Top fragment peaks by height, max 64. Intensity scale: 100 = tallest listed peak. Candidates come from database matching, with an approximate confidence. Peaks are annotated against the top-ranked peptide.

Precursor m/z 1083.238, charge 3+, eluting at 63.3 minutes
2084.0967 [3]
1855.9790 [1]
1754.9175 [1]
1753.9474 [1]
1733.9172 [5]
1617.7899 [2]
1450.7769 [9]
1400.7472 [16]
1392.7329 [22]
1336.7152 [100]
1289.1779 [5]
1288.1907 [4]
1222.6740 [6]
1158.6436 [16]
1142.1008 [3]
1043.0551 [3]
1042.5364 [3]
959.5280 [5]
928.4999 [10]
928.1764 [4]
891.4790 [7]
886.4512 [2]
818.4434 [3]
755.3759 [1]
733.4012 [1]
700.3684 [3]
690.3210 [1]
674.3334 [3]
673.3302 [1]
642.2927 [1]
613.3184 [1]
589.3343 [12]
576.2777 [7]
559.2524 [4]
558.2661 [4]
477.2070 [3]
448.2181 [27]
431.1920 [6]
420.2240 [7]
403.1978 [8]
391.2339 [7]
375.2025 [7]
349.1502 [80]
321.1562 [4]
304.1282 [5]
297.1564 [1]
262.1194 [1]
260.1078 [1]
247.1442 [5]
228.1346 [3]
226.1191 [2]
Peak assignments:
int(QP)	226.12
int(VQ)	228.13
int(FV)	247.14
int(MQ)	260.11
int(NF)	262.12
a3	321.16
b3	349.15
int(FVQ)	375.20
y3	391.23
a4	420.22
b4-NH3	431.19
b4	448.22
b5-H2O	558.27
b5-NH3	559.25
b5	576.28
y5	589.33
int(PMQGEV)	642.29
b6	673.33
y6-NH3	700.37
y7	818.44
y17(2+)	959.53
y21(2+)	1158.64
y22(2+)	1222.67
y23(2+)	1288.19
y24(2+)	1336.72
y25(2+)	1400.75
y16	1733.92
Top candidate: SNFVQPMQGEVIR[Dimethyl]PPLTTPAHTTQPTPFK (tentative)
Measured neutral mass: 3246.692 Da

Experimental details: In terms of species, the sample is from Mus musculus. Proteins were digested with trypsin. Instrument used: Q Exactive HF-X. Fragmentation used: HCD.